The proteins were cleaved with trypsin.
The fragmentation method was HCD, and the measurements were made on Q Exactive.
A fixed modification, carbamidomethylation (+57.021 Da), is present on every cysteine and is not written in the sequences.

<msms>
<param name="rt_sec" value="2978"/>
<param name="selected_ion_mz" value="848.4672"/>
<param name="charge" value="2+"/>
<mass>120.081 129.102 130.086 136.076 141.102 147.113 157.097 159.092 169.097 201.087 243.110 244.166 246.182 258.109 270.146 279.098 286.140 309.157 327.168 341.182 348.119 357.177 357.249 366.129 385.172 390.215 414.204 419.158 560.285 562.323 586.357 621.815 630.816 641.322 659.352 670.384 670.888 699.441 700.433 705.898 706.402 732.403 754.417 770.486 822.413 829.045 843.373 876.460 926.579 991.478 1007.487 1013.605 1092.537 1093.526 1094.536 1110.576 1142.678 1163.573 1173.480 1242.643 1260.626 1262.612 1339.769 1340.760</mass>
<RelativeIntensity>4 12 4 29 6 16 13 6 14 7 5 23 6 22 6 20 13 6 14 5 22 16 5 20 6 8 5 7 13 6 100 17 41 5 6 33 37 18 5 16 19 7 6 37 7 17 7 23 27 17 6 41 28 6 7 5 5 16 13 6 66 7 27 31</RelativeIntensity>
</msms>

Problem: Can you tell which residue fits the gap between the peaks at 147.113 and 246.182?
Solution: Gap: 99.069 | Match: valine (V) | Residue mass: 99.068

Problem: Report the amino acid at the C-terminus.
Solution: Lysine, i.e. K.

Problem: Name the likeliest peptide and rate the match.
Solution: VGEAPTQSGVALPGSVVK
Conf.: high, 99%
Alternatives: none found

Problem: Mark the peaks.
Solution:
| m/z | ion |
|---|---|
| 586.36 | y6+ |
| 1013.61 | y11+ |
| 670.89 | y14++ 13C |
| 770.49 | y8+ |
| 670.38 | y14++ |
| 1339.77 | y14+ |
| 258.11 | internal GEA |
| 706.40 | y15++ 13C |
| 699.44 | y7+ |
| 705.90 | y15++ |
| 147.11 | y1+ |
| 357.18 | b4+ |
| 327.17 | internal PTQ |
| 286.14 | b3+ |
| 157.10 | b2+ |
| 129.10 | a2+ |
| 246.18 | y2+ |
| 270.15 | internal APT |
| 562.32 | y12-H2O++ |
| 309.16 | internal PTQ-H2O |
| 1110.58 | b12+ |
| 341.18 | internal PGSV |
| 130.09 | y1-NH3+ |

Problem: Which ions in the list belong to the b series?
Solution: b2, b3, b4 and b12.

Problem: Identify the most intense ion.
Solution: Ion: y6+. m/z: 586.357. Corresponds to the last 6 residues (PGSVVK), charge 1+.